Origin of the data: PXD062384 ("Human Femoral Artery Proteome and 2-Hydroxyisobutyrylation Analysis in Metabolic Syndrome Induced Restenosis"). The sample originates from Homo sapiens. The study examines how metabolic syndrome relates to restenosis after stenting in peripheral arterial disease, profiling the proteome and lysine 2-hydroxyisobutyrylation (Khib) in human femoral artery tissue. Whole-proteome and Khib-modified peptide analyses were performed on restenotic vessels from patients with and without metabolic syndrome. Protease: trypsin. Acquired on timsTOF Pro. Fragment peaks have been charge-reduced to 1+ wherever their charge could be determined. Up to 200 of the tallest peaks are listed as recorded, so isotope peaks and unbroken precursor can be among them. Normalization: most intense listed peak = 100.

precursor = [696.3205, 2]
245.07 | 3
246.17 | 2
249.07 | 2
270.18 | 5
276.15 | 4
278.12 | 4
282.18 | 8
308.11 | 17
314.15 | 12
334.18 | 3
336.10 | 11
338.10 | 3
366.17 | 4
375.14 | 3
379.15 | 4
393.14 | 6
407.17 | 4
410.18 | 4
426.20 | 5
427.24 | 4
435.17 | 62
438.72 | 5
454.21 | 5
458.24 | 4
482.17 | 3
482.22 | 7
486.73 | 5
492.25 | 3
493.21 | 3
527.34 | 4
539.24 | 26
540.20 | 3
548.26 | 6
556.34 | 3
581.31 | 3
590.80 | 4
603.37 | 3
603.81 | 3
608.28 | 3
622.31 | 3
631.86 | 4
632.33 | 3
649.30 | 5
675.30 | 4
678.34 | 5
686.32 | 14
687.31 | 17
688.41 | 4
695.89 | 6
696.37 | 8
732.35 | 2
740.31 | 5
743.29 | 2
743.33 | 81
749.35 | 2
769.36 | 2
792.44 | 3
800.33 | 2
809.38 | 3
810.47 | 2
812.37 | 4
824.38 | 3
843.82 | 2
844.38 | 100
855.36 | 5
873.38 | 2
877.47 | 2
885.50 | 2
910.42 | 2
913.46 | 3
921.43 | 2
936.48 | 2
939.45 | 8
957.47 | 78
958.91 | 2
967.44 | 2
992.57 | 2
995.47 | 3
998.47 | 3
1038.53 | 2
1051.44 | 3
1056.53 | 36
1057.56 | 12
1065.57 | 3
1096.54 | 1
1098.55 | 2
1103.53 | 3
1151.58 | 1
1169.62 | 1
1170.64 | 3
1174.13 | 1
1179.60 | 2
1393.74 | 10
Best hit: C(+119.00)LVLTGFGGYDK
Estimated confidence: probable, 85%
Alternative assignments: something unlisted [unlikely, 15%]
Share of listed intensity explained: 65%
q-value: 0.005
Protein: Synaptic vesicle membrane protein VAT-1 homolog (VAT1, Q99536)
Position in protein: 50-61
Protein's organism: Homo sapiens
Order not shown by the fragments: Y10-K12
Fragment annotation: 308.11 is a2 | 336.10 is b2 | 393.14 is internal-GGYD | 407.17 is a3 | 435.17 is b3 | 482.22 is y4 | 539.24 is y5 | 548.26 is b4 | 649.30 is b5 | 686.32 is y6 | 687.31 is prec-H2O²⁺ | 743.33 is y7 | 844.38 is y8 | 910.42 is b8 | 939.45 is y9-H2O | 957.47 is y9 | 967.44 is b9 | 1038.53 is y10-H2O | 1056.53 is y10 | 1169.62 is y11